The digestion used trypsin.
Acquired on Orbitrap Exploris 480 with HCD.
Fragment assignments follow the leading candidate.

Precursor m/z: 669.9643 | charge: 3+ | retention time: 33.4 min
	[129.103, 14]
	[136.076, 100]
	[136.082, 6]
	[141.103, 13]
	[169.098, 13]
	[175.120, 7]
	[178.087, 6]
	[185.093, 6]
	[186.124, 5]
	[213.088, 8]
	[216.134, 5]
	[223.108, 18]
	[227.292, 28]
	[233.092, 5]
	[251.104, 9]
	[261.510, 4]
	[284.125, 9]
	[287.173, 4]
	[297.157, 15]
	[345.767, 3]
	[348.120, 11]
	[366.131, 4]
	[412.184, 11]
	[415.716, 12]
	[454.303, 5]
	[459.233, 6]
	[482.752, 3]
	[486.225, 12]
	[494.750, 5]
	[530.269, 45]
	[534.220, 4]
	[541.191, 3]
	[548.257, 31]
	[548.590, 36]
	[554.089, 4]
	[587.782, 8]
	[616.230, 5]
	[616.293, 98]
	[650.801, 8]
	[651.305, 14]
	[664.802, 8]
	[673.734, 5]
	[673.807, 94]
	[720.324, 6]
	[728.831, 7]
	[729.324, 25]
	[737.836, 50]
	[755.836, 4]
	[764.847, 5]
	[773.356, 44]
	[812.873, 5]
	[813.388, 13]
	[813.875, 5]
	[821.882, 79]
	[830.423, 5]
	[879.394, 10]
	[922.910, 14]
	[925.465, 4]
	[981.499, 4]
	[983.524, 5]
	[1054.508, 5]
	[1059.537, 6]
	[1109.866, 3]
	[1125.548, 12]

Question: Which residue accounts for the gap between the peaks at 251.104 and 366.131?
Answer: gap=115.027; residue=aspartate (D); residue mass=115.027

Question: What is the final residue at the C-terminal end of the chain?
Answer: That is arginine (R).

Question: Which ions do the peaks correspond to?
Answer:
mz,ion
136.08,imm(Y)
141.10,PA-CO internal
169.10,PA internal
175.12,y1
185.09,SP internal
213.09,DP internal
223.11,a2
233.09,b2-H2O
251.10,b2
284.13,DPA internal
297.16,PAQ internal
348.12,b3-H2O
366.13,b3
412.18,DPAQ internal
415.72,y8^2
459.23,y9^2
494.75,y10^2
530.27,y11^2
534.22,b5
548.26,y17^3
548.59,y17^3 isotope
587.78,y12^2
616.29,y13^2
664.80,y14-H2O^2
673.81,y14^2
728.83,y15-H2O^2
729.32,y15-NH3^2
737.84,y15^2
764.85,y16-NH3^2
773.36,y16^2
812.87,y17-H2O^2
821.88,y17^2
830.42,y8
879.39,y18^2
922.91,y19^2
1059.54,y11

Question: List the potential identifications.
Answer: YSDPAQN[Deamidated]GDAASPGSGSNRR (99%)